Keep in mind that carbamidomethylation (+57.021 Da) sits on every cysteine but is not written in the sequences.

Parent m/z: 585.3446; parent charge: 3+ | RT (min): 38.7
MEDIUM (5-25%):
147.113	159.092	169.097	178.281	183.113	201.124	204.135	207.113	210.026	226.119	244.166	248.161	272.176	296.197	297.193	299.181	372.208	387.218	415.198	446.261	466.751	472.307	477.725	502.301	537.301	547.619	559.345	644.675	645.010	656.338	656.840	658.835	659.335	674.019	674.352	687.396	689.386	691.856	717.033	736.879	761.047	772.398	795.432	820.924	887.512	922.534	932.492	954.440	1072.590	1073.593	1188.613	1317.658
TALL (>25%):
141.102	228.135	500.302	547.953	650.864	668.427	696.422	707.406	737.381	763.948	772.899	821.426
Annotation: 696.422 (b13++), 707.406 (y13++), 228.135 (b2+), 763.948 (y14++), 650.864 (y12++), 248.161 (y2+), 147.113 (y1+), 689.386 (y6+)
First choice: LNILTRPSGILVNDTK
Confidence in the match: 90%
Modifications: none
Formula: C77H136N22O24
Precursor mass error: +1.2 ppm
Backbone bonds with an ion: 7 of 15
Protein's organism: Homo sapiens
Observed mass: 1753.012 Da

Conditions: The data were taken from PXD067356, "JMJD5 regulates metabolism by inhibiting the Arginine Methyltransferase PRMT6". The study covers Homo sapiens and Mus musculus. Sample details: genotype: JMJD5 wild type. The peptides result from digestion with trypsin. The mass spectrometer used was Orbitrap Fusion Lumos, with HCD as the fragmentation method.